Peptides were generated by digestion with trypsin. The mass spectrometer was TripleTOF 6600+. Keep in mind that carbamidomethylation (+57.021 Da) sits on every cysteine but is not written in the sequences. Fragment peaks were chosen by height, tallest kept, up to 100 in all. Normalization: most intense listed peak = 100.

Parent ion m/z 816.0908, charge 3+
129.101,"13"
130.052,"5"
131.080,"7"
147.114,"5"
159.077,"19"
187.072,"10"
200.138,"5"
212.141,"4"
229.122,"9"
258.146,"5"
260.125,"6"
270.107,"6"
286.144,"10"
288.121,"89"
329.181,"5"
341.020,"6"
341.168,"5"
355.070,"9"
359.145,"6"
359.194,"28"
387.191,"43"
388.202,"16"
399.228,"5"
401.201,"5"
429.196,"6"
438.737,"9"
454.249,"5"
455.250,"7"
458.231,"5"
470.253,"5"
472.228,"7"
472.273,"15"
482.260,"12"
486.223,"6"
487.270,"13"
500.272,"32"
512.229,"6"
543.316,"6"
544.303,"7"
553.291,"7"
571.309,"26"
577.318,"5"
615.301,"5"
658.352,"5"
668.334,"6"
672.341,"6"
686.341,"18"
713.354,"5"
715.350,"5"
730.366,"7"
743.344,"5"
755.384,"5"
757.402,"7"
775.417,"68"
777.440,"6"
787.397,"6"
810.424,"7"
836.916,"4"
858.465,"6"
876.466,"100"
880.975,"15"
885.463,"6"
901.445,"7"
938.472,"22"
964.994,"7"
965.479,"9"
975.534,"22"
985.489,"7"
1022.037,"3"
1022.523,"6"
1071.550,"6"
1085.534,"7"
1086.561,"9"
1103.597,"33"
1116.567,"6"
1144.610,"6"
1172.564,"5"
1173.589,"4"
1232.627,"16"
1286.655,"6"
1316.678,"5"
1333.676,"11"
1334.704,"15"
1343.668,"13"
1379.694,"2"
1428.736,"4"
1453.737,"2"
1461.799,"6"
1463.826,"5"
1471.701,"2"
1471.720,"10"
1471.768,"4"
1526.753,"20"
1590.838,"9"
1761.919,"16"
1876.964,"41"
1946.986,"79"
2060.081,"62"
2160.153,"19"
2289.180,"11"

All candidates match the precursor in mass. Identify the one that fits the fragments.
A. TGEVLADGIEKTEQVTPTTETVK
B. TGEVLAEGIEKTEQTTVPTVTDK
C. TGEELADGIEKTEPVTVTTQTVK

TGEVLADGIEKTEQVTPTTETVK, choice A. Ion matches (b and y): 27 for A, 10 for B and 4 for C.

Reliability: high, 99%
Interpreted peaks: 129.101 = y1-H2O, 131.080 = a2, 147.114 = y1, 159.077 = b2, 187.072 = GE internal, 258.146 = EK internal, 260.125 = a3, 270.107 = b3-H2O, 288.121 = b3, 329.181 = QVT internal, 359.194 = a4, 387.191 = b4, 401.201 = TPTT internal, 429.196 = PTTE internal, 438.737 = y8^2, 482.260 = b5-H2O, 500.272 = b5, 543.316 = a6, 553.291 = b6-H2O, 571.309 = b6, 577.318 = y5, 658.352 = y12-H2O^2, 668.334 = b7-H2O, 672.341 = b13^2, 686.341 = b7, 743.344 = b8, 757.402 = y7-H2O, 775.417 = y7, 787.397 = y14-NH3^2, 810.424 = p-NH3^3, 858.465 = y8-H2O, 876.466 = y8, 880.975 = y16^2, 938.472 = y17^2, 964.994 = y18-H2O^2, 965.479 = y18-NH3^2, 975.534 = y9, 985.489 = b10, 1022.037 = y19-NH3^2, 1071.550 = y20-NH3^2, 1086.561 = y10-NH3, 1103.597 = y10, 1144.610 = y21^2, 1232.627 = y11, 1316.678 = y12-NH3, 1333.676 = y12, 1343.668 = b13, 1453.737 = b14-H2O, 1461.799 = y13, 1471.720 = b14, 1590.838 = y14, 1946.986 = y18, 2060.081 = y19